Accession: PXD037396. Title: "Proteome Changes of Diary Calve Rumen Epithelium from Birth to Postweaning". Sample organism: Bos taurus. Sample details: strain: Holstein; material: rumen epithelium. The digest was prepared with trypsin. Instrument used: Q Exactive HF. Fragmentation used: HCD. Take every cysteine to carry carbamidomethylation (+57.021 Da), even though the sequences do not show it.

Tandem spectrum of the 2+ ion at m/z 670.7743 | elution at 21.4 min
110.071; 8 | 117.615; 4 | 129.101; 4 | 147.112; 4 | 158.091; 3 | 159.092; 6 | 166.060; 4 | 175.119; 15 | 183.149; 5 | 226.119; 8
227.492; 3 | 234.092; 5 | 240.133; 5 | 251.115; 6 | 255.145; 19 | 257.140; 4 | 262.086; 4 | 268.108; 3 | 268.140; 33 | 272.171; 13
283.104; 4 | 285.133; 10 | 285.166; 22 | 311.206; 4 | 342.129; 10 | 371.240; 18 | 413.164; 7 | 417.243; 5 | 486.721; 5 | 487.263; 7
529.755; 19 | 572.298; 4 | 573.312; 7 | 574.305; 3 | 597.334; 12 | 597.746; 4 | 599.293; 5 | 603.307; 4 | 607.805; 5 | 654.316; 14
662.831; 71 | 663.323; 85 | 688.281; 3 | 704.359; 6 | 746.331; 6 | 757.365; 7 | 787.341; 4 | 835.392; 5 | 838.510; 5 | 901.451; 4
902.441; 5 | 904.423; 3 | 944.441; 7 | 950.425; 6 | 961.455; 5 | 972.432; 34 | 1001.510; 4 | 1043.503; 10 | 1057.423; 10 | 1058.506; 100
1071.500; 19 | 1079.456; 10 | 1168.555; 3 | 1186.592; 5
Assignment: CTEDMTADELR (confidence 0.90)
Molecular formula: C51H85N15O23S2; Precursor mass error: -3.3 ppm; Explained intensity: 9%; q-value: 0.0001; Species: Bos taurus; Observed mass: 1339.534 Da
Labelled peaks:
158.091  y1-NH3
175.119  y1
234.092  a2
262.086  b2
417.243  y3
603.307  y5
704.359  y6
835.392  y7
950.425  y8
1079.456  y9